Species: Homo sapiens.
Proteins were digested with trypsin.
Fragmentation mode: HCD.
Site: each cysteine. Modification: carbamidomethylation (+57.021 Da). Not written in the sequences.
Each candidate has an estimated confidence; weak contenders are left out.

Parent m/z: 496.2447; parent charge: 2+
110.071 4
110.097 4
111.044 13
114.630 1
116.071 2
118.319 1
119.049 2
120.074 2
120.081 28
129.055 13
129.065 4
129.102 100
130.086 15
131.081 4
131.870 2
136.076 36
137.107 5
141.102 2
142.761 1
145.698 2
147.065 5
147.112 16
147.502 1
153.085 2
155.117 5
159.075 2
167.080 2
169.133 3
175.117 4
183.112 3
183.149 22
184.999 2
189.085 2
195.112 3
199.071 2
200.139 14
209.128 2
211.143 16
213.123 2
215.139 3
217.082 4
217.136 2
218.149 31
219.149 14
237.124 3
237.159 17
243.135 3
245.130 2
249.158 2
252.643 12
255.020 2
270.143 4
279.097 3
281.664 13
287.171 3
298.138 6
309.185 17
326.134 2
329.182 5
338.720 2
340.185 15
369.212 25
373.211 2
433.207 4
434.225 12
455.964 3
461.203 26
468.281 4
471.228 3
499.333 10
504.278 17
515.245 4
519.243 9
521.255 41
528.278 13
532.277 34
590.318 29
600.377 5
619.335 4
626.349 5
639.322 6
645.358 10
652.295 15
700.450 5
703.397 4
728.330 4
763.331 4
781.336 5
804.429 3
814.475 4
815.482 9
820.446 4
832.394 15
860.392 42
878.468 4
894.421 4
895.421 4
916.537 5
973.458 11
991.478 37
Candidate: PLEMSSEAK
Estimated confidence: 90%
Modifications: none; Chemical formula: C41H70N10O16S; Calculated monoisotopic mass: 990.4692 Da; Precursor mass error: +5.7 ppm; Intensity explained: 40%; Protein match: StAR-related lipid transfer protein 7, mitochondrial (STARD7, Q9NQZ5); Protein positions: 340-348; Protein's organism: Homo sapiens; Order taken from the database: S6-E7
Labelled peaks: 147.112 y1 | 218.149 y2 | 434.225 y4 | 521.255 y5 | 652.295 y6 | 781.336 y7 | 894.421 y8 | 211.143 b2 | 340.185 b3 | 471.228 b4 | 129.102 y1-H2O | 130.086 y1-NH3 | 200.139 y2-H2O | 329.182 y3-H2O | 763.331 y7-H2O | 183.149 a2 | 991.478 precursor | 461.203 internal-LEMS